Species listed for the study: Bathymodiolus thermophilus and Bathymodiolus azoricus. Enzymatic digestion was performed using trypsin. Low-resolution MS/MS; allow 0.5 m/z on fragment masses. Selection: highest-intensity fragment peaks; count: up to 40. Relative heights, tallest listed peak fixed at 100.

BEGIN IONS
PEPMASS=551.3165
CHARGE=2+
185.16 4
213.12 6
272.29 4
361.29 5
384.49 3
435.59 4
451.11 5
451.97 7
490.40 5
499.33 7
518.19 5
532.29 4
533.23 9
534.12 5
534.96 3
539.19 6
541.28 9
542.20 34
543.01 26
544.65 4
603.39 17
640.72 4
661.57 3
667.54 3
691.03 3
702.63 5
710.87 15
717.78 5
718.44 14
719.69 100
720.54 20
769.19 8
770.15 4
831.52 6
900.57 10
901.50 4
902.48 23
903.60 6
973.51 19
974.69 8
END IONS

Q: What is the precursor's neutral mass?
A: The m/z less the proton mass (1.00728), all multiplied by 2, is 1100.618 Da.

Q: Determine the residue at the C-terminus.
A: Arginine (R).

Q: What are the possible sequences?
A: KAALDLEVSR
Estimated probability: 99%

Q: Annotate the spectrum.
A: {"361.29": "y3", "490.40": "y4", "603.39": "y5", "718.44": "y6", "831.52": "y7", "902.48": "y8", "451.97": "y8^2", "973.51": "y9", "499.33": "b5", "542.20": "parent-H2O^2", "903.60": "y8 isotope", "974.69": "y9 isotope"}

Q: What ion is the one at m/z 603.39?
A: That peak, m/z 603.39, is y5: the last 5 residues (LEVSR), charge 1+.

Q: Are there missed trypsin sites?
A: The number of missed sites is 1: after K1.